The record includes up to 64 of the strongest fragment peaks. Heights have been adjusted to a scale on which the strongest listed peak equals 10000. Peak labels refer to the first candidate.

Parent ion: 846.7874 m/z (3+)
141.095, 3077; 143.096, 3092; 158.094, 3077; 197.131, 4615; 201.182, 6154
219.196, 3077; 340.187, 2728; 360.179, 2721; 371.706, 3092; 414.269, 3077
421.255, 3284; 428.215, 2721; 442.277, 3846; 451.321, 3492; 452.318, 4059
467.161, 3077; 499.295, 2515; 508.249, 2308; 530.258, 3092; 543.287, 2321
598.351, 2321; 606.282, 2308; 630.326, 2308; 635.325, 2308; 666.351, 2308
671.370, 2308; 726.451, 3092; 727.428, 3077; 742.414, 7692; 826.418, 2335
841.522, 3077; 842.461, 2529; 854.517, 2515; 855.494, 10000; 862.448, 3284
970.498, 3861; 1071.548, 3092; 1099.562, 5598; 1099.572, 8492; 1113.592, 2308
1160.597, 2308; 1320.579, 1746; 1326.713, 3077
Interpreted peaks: 371.706 -> b4 2+; 414.269 -> a1; 428.215 -> int. QAVE; 442.277 -> b1; 451.321 -> y1; 671.370 -> b3; 726.451 -> y3; 742.414 -> b4; 842.461 -> b12 2+; 855.494 -> y4; 1099.572 -> b7; 1326.713 -> y8
Possible sequences:
1) (+304.21)-HTQAVEELTEQLEQFK(+304.21) (0.99)
Modified residues: an iTRAQ 8-plex tag on the N-terminus and an iTRAQ 8-plex tag on K16
Molecular formula: C98[13C]14H180N28[15N]2O36
Monoisotopic mass: 2537.3587 Da
Error: -7.2 ppm
Source protein: Myosin heavy chain 11 (MYH11, A0ABI7XLU1)
Residues: 1208-1223
Species: Felis catus
Observed mass: 2537.340 Da

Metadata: Biological source: Felis catus. The sample: time: 7 days post-infection. Enzymatic digestion was performed using trypsin. The experiment used TripleTOF 5600 as its mass spectrometer.